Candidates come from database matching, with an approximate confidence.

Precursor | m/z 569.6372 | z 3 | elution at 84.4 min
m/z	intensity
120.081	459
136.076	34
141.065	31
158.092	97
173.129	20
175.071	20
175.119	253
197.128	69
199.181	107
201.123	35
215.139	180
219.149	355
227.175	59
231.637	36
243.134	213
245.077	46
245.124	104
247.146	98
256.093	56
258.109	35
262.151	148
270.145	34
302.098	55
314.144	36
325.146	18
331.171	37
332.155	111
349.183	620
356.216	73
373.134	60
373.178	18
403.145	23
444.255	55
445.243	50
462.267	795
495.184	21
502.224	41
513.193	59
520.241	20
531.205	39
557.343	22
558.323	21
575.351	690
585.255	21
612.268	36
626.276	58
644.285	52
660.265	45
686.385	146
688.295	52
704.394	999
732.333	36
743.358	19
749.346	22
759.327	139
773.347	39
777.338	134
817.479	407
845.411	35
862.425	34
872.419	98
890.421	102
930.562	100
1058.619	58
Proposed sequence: FVGTDEGALIEILSSR 0.99
Calculated monoisotopic mass: 1705.8887 Da
Error: +0.6 ppm
Matched intensity: 90%
Precursor neutral mass: 1705.890 Da
Order not shown by the fragments: F1-V2, G3-D5, G7-A8
Interpreted peaks: 704.394 y6, 462.267 y4, 575.351 y5, 349.183 y3, 120.081 imm F, 817.479 y7, 219.149 a2, 175.119 y1, 243.134 internal-IE, 215.139 internal-IE-CO, 262.151 y2, 686.385 y6-H2O, 759.327 b8-H2O, 777.338 b8, 332.155 y3-NH3, 199.181 internal-LI-CO, 245.124 y2-NH3, 890.421 b9, 930.562 y8, 247.146 b2, 872.419 b9-H2O, 158.092 y1-NH3, 356.216 internal-LIE, 373.134 internal-DEGA, 227.175 internal-LI, 1058.619 y10, 302.098 internal-DEG, 444.255 y4-H2O, 688.295 b7-H2O, 445.243 y4-NH3, 245.077 internal-DE, 331.171 y3-H2O, 231.637 y4 2+, 201.123 internal-LS, 258.109 internal-EGA, 862.425 a9, 403.145 internal-GTDE, 749.346 a8, 557.343 y5-H2O, 558.323 y5-NH3, 175.071 internal-SS, 173.129 internal-LS-CO, 520.241 b5

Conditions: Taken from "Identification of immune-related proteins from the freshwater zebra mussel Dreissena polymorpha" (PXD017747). The sample under study is from Dreissena polymorpha. Proteolytic enzyme: trypsin. What were the spectra measured on? Q Exactive HF.